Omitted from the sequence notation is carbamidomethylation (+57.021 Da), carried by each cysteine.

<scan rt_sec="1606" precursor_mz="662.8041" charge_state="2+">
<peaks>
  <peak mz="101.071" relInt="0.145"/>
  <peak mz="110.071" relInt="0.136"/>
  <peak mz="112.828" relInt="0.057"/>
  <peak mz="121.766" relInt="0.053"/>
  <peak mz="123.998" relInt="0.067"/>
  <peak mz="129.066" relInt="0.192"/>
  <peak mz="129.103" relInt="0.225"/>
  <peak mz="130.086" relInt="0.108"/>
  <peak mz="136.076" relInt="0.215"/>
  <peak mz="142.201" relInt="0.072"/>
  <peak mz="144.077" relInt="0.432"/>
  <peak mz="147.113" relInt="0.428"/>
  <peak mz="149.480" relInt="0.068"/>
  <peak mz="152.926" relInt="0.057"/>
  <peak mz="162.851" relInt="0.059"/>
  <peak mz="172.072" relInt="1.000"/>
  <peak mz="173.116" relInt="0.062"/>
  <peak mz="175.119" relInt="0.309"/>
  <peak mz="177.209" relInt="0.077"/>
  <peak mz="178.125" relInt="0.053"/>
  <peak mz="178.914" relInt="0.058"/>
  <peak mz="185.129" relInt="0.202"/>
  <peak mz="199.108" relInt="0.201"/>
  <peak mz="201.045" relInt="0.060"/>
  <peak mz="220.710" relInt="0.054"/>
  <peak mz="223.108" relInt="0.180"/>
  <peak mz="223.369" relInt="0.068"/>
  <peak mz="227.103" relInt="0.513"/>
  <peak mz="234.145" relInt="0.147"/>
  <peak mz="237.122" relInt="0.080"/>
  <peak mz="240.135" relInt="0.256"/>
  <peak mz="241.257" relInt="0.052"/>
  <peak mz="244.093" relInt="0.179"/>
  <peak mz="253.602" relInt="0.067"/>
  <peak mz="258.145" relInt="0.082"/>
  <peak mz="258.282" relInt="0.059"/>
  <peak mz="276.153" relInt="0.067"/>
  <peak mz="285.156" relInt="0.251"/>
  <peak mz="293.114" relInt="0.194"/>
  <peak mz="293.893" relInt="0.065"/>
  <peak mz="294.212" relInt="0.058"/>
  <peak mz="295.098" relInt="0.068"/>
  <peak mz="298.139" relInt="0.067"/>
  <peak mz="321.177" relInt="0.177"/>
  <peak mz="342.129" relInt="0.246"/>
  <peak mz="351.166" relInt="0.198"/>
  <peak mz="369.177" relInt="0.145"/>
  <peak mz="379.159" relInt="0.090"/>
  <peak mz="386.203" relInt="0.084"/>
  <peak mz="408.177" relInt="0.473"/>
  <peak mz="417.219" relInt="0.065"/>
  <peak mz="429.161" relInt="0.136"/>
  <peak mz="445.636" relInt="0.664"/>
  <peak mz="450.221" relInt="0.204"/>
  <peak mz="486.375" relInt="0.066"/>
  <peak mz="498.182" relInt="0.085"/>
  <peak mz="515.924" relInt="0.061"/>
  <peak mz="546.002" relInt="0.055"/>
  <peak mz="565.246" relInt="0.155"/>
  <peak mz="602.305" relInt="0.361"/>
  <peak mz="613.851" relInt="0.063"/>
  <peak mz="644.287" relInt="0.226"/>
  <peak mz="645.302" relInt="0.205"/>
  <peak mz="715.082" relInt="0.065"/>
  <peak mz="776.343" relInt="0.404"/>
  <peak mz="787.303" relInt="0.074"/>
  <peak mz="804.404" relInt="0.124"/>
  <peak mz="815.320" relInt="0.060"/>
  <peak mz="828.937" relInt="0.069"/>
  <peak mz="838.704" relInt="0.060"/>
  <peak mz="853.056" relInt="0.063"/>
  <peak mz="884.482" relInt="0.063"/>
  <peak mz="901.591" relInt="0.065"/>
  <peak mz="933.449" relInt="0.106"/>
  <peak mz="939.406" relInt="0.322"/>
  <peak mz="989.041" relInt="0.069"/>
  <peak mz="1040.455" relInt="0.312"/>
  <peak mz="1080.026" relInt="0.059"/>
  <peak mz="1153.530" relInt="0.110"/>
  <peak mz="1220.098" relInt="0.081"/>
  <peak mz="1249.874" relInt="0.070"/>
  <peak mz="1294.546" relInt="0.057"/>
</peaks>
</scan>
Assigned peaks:
147.113 y1
234.145 y2
321.177 y3
450.221 y4
565.246 y5
776.343 y7
939.406 y8
1040.455 y9
1153.530 y10
172.072 b1
285.156 b2
386.203 b3
129.103 y1-H2O
130.086 y1-NH3
644.287 y6-H2O
369.177 b3-NH3
645.302 b5-H2O
144.077 a1
342.129 int PDE
379.159 int TYN
429.161 int PDES
101.071 imm Q
136.076 imm Y
Best hit: (carb)-QLTYNPDESSK
Estimated probability: 99%
Modifications: carbamylation on the N-terminus
Molecular formula: C55H85N15O23
Monoisotopic mass: 1323.5943 Da
Mass error: -0.5 ppm
Matched intensity: 45%
Protein: Fibrinogen gamma chain (FGG, P02679)
Organism: Homo sapiens
Stretches of unproven order: N5-P6

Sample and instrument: The specimen is from Homo sapiens. The spectra were recorded with HCD fragmentation.